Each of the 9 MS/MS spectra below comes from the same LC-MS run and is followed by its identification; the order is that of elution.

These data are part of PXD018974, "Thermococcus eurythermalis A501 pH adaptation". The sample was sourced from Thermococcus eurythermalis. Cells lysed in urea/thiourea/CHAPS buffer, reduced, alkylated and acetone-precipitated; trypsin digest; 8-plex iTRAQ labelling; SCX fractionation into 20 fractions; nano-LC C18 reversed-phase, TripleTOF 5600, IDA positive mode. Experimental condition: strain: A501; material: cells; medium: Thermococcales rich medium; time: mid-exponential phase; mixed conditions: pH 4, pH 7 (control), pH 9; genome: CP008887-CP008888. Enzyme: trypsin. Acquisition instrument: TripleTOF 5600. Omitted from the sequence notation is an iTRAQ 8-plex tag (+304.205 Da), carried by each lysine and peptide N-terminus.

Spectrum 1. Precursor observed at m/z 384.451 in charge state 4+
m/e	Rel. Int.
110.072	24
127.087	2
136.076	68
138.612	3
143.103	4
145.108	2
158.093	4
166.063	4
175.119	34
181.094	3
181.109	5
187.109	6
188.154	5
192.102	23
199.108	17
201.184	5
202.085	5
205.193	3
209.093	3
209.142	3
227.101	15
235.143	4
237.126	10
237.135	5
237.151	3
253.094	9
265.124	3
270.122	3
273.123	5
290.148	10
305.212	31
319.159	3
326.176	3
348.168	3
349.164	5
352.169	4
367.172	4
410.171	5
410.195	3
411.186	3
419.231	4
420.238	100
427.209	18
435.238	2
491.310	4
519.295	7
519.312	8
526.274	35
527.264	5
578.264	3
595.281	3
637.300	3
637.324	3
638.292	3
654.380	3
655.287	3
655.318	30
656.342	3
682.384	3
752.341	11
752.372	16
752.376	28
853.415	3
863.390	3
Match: DVYTPEVHDR
How sure: confident, 99%
Explained intensity: 74% | Precursor neutral mass: 1533.775 Da
Fragment assignments:
| m/z | ion |
|---|---|
| 110.072 | immonium H |
| 136.076 | immonium Y |
| 158.093 | y1-17 |
| 175.119 | y1 |
| 199.108 | int. TP |
| 209.093 | int. PE-18 |
| 209.142 | int. VH-28 |
| 227.101 | int. PE |
| 237.126 | int. YT-28 |
| 237.135 | int. VH |
| 253.094 | int. HD |
| 265.124 | int. YT |
| 273.123 | y2-17 |
| 290.148 | y2 |
| 305.212 | tag ion |
| 319.159 | y5-18^2 |
| 326.176 | int. PEV |
| 352.169 | int. VHD |
| 410.171 | y3-17 |
| 420.238 | b1 |
| 427.209 | y3 |
| 491.310 | a2 |
| 519.312 | b2 |
| 526.274 | y4 |
| 578.264 | int. PEVHD |
| 637.300 | y5-18 |
| 638.292 | y5-17 |
| 654.380 | a3 |
| 655.318 | y5 |
| 682.384 | b3 |
| 752.372 | y6 |
| 853.415 | y7 |

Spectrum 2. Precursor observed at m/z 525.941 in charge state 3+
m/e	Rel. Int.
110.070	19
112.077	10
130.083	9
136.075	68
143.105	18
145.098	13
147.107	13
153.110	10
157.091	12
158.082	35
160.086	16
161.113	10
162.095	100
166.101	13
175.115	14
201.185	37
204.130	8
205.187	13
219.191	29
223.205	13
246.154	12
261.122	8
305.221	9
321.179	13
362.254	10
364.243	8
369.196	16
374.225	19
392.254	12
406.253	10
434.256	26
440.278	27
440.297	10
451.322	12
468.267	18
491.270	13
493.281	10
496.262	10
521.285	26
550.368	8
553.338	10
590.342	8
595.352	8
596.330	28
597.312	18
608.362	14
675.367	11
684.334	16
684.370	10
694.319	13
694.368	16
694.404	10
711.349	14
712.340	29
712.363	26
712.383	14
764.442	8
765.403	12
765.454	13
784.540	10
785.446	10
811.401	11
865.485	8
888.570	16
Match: EYDVAPEVGHR
How sure: confident, 99%
Explained intensity: 27% | Precursor neutral mass: 1574.801 Da
Fragment assignments:
| m/z | ion |
|---|---|
| 110.070 | immonium H |
| 136.075 | immonium Y |
| 175.115 | y1 |
| 369.196 | y3 |
| 406.253 | a1 |
| 434.256 | b1 |
| 468.267 | y4 |
| 597.312 | b2 |
| 684.334 | a3 |
| 694.319 | b3-18 |
| 694.368 | y6 |
| 712.340 | b3 |
| 765.403 | y7 |
| 811.401 | b4 |

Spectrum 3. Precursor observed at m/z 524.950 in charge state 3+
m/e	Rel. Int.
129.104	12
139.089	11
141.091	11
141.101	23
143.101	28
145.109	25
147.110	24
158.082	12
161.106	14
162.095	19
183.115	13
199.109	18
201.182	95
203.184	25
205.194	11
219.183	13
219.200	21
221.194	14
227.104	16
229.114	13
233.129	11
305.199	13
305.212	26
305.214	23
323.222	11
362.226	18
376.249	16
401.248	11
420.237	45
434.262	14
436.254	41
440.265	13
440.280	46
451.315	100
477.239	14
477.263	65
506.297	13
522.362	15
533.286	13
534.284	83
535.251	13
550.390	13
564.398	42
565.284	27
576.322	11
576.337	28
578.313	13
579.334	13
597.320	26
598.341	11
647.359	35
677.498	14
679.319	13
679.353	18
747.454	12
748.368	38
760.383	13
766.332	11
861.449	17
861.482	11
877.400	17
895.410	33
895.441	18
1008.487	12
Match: MEEELDAK
How sure: probable, 85%
Explained intensity: 16% | Precursor neutral mass: 1571.828 Da
Fragment assignments:
| m/z | ion |
|---|---|
| 305.214 | tag ion |
| 436.254 | b1 |
| 440.265 | y5^2 |
| 451.315 | y1 |
| 522.362 | y2 |
| 565.284 | b2 |
| 861.482 | y5-18 |

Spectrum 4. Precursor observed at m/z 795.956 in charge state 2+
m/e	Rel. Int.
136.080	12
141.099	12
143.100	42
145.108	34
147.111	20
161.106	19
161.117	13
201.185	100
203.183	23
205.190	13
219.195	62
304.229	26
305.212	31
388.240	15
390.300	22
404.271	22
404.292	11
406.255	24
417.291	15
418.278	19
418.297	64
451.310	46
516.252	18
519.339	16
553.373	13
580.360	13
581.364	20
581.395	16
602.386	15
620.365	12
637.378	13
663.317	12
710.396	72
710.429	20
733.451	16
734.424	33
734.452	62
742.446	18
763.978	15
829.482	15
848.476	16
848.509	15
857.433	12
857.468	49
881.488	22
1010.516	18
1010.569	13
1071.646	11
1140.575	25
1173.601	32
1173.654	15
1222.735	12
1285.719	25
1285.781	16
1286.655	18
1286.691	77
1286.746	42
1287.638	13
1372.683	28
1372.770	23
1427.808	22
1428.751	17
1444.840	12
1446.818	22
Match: LYEFPGEK
How sure: probable, 90%
Explained intensity: 31% | Precursor neutral mass: 1589.897 Da
Fragment assignments:
| m/z | ion |
|---|---|
| 305.212 | tag ion |
| 390.300 | a1 |
| 418.297 | b1 |
| 451.310 | y1 |
| 553.373 | a2 |
| 580.360 | y2 |
| 581.364 | b2 |
| 620.365 | y3-17 |
| 637.378 | y3 |
| 710.396 | b3 |
| 734.424 | y4 |
| 829.482 | a4 |
| 857.468 | b4 |
| 881.488 | y5 |
| 1010.569 | y6 |
| 1140.575 | b7 |
| 1173.601 | y7 |

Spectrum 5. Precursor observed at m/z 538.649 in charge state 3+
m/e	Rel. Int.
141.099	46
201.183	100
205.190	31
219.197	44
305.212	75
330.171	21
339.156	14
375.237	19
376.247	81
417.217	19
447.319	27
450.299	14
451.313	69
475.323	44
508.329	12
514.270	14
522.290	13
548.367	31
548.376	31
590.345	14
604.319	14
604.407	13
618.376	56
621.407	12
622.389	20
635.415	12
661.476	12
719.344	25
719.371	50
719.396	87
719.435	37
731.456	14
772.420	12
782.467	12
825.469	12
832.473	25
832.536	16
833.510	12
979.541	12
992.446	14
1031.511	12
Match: AVEDLFSPK
How sure: confident, 99%
Explained intensity: 44% | Precursor neutral mass: 1612.925 Da
Fragment assignments:
| m/z | ion |
|---|---|
| 305.212 | tag ion |
| 376.247 | b1 |
| 447.319 | a2 |
| 451.313 | y1 |
| 475.323 | b2 |
| 548.367 | y2 |
| 618.376 | y3-17 |
| 635.415 | y3 |
| 719.396 | b4 |
| 782.467 | y4 |
| 832.473 | b5 |
| 979.541 | b6 |

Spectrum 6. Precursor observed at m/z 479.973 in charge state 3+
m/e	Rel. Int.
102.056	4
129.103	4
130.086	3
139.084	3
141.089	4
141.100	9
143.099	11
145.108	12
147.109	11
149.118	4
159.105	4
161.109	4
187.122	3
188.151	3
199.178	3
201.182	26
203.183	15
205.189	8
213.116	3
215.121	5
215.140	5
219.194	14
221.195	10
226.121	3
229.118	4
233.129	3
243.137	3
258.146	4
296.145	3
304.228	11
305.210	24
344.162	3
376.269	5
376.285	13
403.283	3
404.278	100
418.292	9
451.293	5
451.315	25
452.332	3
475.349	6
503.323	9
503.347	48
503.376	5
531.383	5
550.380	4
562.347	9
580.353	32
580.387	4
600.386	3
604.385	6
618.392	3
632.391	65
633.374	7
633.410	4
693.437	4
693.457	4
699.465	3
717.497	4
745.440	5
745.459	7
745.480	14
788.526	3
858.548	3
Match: VVELLEK
How sure: confident, 99%
Explained intensity: 56% | Precursor neutral mass: 1436.897 Da
Fragment assignments:
| m/z | ion |
|---|---|
| 102.056 | immonium E |
| 229.118 | int. VE |
| 305.210 | tag ion |
| 376.285 | a1 |
| 404.278 | b1 |
| 451.315 | y1 |
| 475.349 | a2 |
| 503.347 | b2 |
| 562.347 | y2-18 |
| 580.353 | y2 |
| 604.385 | a3 |
| 632.391 | b3 |
| 693.437 | y3 |
| 745.480 | b4 |
| 788.526 | y4-18 |
| 858.548 | b5 |

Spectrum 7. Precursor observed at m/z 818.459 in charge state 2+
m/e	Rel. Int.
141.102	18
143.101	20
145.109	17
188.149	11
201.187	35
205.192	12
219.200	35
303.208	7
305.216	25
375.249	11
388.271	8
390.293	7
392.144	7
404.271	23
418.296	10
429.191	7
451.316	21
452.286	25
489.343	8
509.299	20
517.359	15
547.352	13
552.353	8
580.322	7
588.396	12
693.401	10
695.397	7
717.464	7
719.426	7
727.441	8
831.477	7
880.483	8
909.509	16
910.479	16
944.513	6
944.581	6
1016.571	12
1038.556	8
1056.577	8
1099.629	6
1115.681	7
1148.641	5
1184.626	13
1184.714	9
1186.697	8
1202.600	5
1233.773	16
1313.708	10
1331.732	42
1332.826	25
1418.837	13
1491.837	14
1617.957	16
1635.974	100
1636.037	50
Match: FGALTDEFK
How sure: confident, 99%
Explained intensity: 20% | Precursor neutral mass: 1634.903 Da
Fragment assignments:
| m/z | ion |
|---|---|
| 305.216 | tag ion |
| 451.316 | y1 |
| 452.286 | b1 |
| 509.299 | b2 |
| 552.353 | a3 |
| 580.322 | b3 |
| 693.401 | b4 |
| 727.441 | y3 |
| 909.509 | b6 |
| 1038.556 | b7 |
| 1056.577 | y6 |
| 1184.626 | y8 |

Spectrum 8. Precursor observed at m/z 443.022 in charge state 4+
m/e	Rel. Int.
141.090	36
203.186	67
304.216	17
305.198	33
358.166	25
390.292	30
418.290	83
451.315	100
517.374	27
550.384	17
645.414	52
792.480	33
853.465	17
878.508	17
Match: LVQFVAQEVK
How sure: confident, 99%
Explained intensity: 60% | Precursor neutral mass: 1768.059 Da
Fragment assignments:
| m/z | ion |
|---|---|
| 390.292 | a1 |
| 418.290 | b1 |
| 451.315 | y1 |
| 550.384 | y2 |
| 645.414 | b3 |
| 792.480 | b4 |
| 878.508 | y5 |

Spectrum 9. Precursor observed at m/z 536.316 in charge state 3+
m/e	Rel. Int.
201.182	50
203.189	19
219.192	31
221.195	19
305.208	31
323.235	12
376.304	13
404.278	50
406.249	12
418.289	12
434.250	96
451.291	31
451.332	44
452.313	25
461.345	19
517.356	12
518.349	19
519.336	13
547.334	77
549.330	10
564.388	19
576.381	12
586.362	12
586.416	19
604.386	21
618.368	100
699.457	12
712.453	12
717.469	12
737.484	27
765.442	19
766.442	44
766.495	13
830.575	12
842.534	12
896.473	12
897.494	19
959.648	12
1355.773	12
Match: ELAFMFLK
How sure: probable, 95%
Explained intensity: 38% | Precursor neutral mass: 1605.926 Da
Fragment assignments:
| m/z | ion |
|---|---|
| 305.208 | tag ion |
| 406.249 | a1 |
| 434.250 | b1 |
| 519.336 | a2 |
| 547.334 | b2 |
| 564.388 | y2 |
| 618.368 | b3 |
| 765.442 | b4 |
| 896.473 | b5 |